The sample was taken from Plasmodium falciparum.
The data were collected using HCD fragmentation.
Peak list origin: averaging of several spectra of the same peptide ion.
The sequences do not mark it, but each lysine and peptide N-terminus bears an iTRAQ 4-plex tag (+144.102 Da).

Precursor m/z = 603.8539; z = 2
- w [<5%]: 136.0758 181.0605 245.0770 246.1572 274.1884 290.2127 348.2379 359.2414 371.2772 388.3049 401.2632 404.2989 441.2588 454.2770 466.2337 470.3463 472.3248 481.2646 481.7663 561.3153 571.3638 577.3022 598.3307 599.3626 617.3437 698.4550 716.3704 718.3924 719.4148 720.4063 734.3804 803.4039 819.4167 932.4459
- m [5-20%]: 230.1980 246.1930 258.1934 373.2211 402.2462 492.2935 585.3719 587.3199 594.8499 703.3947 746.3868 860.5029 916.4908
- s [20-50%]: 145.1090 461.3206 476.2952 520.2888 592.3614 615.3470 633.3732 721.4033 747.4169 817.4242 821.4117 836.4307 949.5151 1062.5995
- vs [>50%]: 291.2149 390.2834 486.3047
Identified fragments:
ion	m/z
y1	291.2149
y2	390.2834
y3	461.3206
y4	592.3614
y5	721.4033
y6	836.4307
y7	949.5151
b1	258.1934
b2	371.2772
b3	486.3047
b4	615.3470
b5	746.3868
b6	817.4242
b7	916.4908
y1-NH3	274.1884
y5-H2O	703.3947
a1	230.1980
a5	718.3924
precursor-H2O++	594.8499
int(DE)	245.0770
whole tag	145.1090
Putative peptide: LLDEMAVK
Conf.: almost certain
Monoisotopic mass: 1205.6933 Da; Intensity explained: 65%